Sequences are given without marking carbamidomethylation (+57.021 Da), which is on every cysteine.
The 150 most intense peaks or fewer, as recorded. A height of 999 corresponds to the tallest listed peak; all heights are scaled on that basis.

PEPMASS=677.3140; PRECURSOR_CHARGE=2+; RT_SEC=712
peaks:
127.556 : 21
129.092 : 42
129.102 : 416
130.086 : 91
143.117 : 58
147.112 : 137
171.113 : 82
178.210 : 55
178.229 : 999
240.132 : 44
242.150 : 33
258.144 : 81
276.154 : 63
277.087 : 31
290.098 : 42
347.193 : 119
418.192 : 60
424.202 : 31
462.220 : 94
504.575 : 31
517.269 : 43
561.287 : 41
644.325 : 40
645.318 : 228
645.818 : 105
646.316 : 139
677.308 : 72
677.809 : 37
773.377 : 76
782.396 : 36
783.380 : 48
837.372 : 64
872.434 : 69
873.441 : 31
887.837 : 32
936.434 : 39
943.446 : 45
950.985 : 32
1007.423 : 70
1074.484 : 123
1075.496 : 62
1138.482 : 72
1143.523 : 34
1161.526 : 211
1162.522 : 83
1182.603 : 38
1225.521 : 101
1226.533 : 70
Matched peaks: 147.11 y1+, 276.15 y2+, 347.19 y3+, 462.22 y4+, 561.29 y5+, 837.37 y7+, 936.43 y8+, 1138.48 y10+, 1225.52 y11+, 418.19 b4+, 517.27 b5+, 1007.42 b9+, 129.10 y1-H2O+, 130.09 y1-NH3+, 258.14 y2-H2O+, 644.33 y6-CH4SO+, 872.43 y8-CH4SO+, 1161.53 y11-CH4SO+, 677.31 parent++, 290.10 SSD internal, 677.81 parent++ isotope, 873.44 y8-CH4SO+ isotope, 1162.52 y11-CH4SO+ isotope, 1226.53 y11+ isotope
Match: KSSDVEM[Oxidation]VDAEK (99%)
Modified residues: oxidation on M7
Calculated monoisotopic mass: 1352.6130 Da
Precursor error: +0.4 ppm
Backbone bonds with an ion: 9 of 11
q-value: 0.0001
Observed mass: 1352.613 Da

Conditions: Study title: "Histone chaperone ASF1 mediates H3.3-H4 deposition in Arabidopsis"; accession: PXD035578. The biological material was derived from Arabidopsis thaliana. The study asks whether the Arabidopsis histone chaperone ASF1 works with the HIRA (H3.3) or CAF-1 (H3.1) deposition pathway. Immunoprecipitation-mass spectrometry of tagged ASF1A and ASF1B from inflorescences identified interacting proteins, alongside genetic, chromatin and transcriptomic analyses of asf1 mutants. Sample details: strain: Col-0; method: IP-MS, 140 min gradient, Orbitrap. Protein cleavage by trypsin. Fragment ions were generated by HCD.